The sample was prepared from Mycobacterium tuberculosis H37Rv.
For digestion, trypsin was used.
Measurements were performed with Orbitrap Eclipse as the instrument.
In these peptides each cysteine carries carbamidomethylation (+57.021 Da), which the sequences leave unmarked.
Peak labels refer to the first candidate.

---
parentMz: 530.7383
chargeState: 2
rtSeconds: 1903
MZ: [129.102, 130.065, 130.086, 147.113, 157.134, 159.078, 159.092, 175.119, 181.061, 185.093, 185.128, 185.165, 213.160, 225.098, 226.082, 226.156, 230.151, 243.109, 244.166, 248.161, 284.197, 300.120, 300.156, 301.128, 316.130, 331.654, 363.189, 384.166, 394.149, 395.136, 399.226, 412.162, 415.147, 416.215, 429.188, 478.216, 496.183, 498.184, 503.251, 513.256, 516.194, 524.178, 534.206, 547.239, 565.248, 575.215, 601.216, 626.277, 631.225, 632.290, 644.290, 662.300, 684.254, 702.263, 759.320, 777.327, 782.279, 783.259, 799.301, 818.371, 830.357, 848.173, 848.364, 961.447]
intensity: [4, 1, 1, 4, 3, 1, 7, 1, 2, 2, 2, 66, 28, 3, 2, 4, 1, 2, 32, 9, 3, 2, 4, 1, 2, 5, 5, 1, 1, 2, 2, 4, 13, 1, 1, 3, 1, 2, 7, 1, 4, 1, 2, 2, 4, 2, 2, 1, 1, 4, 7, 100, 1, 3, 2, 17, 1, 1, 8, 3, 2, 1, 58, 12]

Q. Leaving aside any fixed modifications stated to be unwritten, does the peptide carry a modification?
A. Negative.

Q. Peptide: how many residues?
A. Residues: 9.

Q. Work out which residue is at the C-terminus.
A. K, lysine.

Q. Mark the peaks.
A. 244.17 -> y2, 799.30 -> b7-18, 503.25 -> y5, 159.09 -> immonium W, 129.10 -> y1-18, 147.11 -> y1, 226.16 -> y2-18, 632.29 -> y6, 412.16 -> b3-17, 818.37 -> y7, 225.10 -> b2-18, 226.08 -> b2-17, 243.11 -> b2, 130.09 -> y1-17, 429.19 -> b3, 416.22 -> y4

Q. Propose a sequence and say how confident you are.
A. QNWESGDPK (secure, 99%)

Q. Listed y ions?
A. y1, y2, y4, y5, y6 and y7.

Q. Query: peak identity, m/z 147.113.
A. m/z 147.113 represents y1, namely the last residue (K), charge 1+.

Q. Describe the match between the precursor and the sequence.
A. That is an error of -0.1 ppm, since the calculated m/z is 530.7383.

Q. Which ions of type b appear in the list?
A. b2 and b3.